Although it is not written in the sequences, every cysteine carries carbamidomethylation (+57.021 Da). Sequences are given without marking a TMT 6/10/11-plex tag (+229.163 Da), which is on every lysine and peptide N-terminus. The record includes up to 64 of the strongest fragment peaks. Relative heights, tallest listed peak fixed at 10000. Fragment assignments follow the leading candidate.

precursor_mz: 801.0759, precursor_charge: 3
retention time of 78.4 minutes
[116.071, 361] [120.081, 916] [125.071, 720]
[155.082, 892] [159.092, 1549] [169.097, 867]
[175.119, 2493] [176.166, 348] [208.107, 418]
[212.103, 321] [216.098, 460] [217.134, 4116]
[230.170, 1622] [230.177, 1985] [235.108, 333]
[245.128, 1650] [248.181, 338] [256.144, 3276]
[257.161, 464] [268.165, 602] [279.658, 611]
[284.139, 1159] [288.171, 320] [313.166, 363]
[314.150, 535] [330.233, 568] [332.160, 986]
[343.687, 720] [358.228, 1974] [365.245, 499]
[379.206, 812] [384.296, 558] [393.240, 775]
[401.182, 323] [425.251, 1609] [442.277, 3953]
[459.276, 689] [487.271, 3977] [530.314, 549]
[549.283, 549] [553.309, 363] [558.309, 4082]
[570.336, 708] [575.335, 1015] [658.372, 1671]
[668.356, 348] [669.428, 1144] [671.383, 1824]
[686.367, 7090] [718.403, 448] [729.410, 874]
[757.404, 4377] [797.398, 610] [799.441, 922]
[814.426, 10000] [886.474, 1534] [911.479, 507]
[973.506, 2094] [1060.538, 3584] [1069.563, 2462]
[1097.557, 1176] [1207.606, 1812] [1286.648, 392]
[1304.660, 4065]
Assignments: {"b6": 814.426, "b4": 686.367, "b5": 757.404, "internal PF-CO": 217.134, "b3": 558.309, "y12": 1304.660, "b2": 487.271, "y4": 442.277, "y10": 1060.538, "internal PW-CO": 256.144, "y1": 175.119, "a8": 1069.563, "y9": 973.506, "b1": 358.228, "y6": 671.383, "y11": 1207.606, "a4": 658.372, "internal PF": 245.128, "cleaved tag": 230.170, "y4-NH3": 425.251, "W immonium": 159.092, "y8": 886.474, "b8": 1097.557, "internal PW": 284.139, "internal PFS": 332.160, "y7": 799.441, "F immonium": 120.081, "internal GP": 155.082, "a5": 729.410, "internal PA": 169.097, "y5": 570.336, "a2": 459.276, "b6-NH3": 797.398, "internal PAV": 268.165, "a1": 330.233, "a3": 530.314, "internal PFS-H2O": 314.150, "b7": 911.479, "y2-NH3": 257.161, "internal SQ": 216.098, "y12-H2O": 1286.648, "y5-NH3": 553.309, "b4-H2O": 668.356, "internal FS": 235.108}
Putative peptide: QEAQAGPWPFSSSQTQPAVR
Reliability: very strong
Modifications: only the fixed ones | Elemental formula: C103[13C]4H162N29[15N]O33 | Calculated monoisotopic mass: 2400.2025 Da | Mass error: +1.4 ppm | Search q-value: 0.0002 | Source protein: Disabled homolog 2 (DAB2, P98082) | Protein positions: 357-376 | Species: Homo sapiens | Observed mass: 2400.206 Da

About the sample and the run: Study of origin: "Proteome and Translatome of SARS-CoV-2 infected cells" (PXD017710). Source organism: Homo sapiens. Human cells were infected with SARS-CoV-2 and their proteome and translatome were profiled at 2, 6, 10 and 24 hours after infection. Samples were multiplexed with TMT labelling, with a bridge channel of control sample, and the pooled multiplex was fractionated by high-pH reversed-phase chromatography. Conditions of this sample: run type: fraction series; material: cells; fraction: 5. The digestion used trypsin. How were the spectra acquired? On Q Exactive HF, using HCD.